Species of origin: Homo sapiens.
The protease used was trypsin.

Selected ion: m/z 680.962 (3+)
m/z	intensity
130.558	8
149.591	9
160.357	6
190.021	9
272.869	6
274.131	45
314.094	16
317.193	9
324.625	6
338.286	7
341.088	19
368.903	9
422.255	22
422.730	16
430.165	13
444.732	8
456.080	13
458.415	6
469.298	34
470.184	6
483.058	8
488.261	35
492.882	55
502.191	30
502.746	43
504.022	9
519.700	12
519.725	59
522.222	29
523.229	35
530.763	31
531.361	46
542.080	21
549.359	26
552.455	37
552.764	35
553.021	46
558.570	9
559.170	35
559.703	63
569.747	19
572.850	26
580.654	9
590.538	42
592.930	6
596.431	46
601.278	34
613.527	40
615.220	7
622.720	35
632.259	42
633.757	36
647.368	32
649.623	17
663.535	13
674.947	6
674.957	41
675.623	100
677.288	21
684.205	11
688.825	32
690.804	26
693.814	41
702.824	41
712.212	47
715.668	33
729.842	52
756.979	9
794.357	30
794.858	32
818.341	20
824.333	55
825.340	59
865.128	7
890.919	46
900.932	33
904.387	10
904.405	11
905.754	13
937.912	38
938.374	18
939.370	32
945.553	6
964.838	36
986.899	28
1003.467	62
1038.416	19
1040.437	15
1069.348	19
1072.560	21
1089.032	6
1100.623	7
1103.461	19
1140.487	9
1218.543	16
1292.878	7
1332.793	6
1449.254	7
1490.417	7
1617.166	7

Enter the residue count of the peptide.
Length: 16 residues.

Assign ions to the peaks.
341.088 [b2], 522.222 [y4], 552.764 [b9++], 601.278 [b10-NH3++], 674.957 [parent-H2O+++], 693.814 [b11-H2O++], 702.824 [b11++], 729.842 [y12++], 794.357 [y13++], 794.858 [y13++ isotope], 890.919 [y15-NH3++], 939.370 [b15-NH3++], 1003.467 [b8], 1038.416 [y8], 1218.543 [b10]

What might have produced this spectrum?
Y[+79.9663]PIEHGIITNWDDMEK
Confidence in the match: 99%
Competing matches: n/a